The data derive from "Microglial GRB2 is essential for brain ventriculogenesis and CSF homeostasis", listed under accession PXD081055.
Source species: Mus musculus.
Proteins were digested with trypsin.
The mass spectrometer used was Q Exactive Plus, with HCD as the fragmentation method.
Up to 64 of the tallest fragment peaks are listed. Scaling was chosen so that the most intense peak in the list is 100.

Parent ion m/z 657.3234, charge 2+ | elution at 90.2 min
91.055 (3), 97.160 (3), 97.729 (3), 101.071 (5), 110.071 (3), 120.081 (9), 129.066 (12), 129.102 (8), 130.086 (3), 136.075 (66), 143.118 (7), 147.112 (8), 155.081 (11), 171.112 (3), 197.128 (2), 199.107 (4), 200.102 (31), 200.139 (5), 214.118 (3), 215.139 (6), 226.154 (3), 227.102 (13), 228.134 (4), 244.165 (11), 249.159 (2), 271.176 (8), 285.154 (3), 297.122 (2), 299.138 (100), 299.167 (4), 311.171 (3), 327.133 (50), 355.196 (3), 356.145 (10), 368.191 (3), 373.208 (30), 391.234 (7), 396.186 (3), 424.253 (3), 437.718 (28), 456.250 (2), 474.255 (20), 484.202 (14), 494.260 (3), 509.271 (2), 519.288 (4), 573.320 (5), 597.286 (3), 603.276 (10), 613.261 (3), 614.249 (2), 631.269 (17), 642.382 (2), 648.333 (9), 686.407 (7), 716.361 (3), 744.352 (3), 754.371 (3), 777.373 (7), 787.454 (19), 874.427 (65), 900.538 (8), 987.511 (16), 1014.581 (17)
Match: YYLPEEQFPK [near certain, 99%]
Formula: C64H88N12O18 | Calculated monoisotopic mass: 1312.6340 Da | Precursor mass error: -1.3 ppm | Observed mass: 1312.632 Da | Residues whose order the peaks leave open: none
Peak annotations:
ion	m/z
immonium Q	101.071
immonium F	120.081
y1-H2O	129.102
y1-NH3	130.086
immonium Y	136.075
y1	147.112
PE-CO internal	199.107
y2-H2O	226.154
PE internal	227.102
y2	244.165
a2	299.138
b2	327.133
PEE internal	356.145
y3	391.234
y7^2+	437.718
PEEQ internal	484.202
y8^2+	494.260
y4	519.288
PEEQF internal	631.269
y5	648.333
y6	777.373
y7	874.427
y8	987.511